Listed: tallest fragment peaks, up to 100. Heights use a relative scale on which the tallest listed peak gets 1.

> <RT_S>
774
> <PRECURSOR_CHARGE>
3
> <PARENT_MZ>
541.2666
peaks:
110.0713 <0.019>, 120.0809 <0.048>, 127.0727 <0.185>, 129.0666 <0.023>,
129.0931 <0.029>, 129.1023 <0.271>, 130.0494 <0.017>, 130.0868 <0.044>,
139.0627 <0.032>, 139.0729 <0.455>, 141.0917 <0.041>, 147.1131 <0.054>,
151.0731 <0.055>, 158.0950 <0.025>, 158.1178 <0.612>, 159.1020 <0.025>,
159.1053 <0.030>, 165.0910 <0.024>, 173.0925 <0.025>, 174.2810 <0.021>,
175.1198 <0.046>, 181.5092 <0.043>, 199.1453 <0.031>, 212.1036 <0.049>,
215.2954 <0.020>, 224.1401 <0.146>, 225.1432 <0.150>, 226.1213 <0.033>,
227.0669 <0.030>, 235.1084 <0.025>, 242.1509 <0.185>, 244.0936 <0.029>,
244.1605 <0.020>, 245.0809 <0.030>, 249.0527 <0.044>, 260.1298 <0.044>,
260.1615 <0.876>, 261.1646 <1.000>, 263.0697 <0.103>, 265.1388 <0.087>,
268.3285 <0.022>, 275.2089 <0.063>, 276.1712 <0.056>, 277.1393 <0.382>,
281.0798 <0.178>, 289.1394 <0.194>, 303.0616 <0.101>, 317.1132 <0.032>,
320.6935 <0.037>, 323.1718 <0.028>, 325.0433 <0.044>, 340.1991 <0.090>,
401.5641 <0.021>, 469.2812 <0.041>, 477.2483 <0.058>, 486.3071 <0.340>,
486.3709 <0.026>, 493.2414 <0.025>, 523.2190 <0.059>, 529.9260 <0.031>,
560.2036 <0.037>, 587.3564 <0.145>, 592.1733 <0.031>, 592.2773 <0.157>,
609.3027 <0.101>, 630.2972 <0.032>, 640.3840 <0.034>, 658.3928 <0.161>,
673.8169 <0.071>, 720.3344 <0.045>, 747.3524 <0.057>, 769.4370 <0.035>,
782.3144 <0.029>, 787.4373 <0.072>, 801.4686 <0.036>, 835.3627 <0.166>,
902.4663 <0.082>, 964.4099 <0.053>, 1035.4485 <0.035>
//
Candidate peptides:
- KFSGGDQDEATPNKK: 99%
Modifications: none
Calculated monoisotopic mass: 1620.7744 Da
Intensity explained: 27%
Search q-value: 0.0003
Neutral mass: 1620.778 Da
Annotated peaks: 120.0809 -> immonium F | 129.1023 -> y1-H2O | 130.0868 -> y1-NH3 | 147.1131 -> y1 | 275.2089 -> y2 | 276.1712 -> b2 | 317.1132 -> int. SGGD | 320.6935 -> y6-H2O(2+) | 340.1991 -> int. PNK | 469.2812 -> y4-NH3 | 477.2483 -> b5 | 486.3071 -> y4 | 587.3564 -> y5 | 592.2773 -> b6 | 630.2972 -> y12(2+) | 640.3840 -> y6-H2O | 658.3928 -> y6 | 673.8169 -> y13(2+) | 720.3344 -> b7 | 747.3524 -> y14(2+) | 787.4373 -> y7 | 835.3627 -> b8 | 902.4663 -> y8 | 964.4099 -> b9 | 1035.4485 -> b10

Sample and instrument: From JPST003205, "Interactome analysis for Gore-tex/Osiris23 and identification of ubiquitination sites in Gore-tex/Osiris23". Material from Drosophila melanogaster was analysed. Conditions of this sample: strain: Schneider 2 (S2) cells; material: cultured cells; medium: Sf-900II serum-free medium. The protein sample was treated with trypsin for digestion.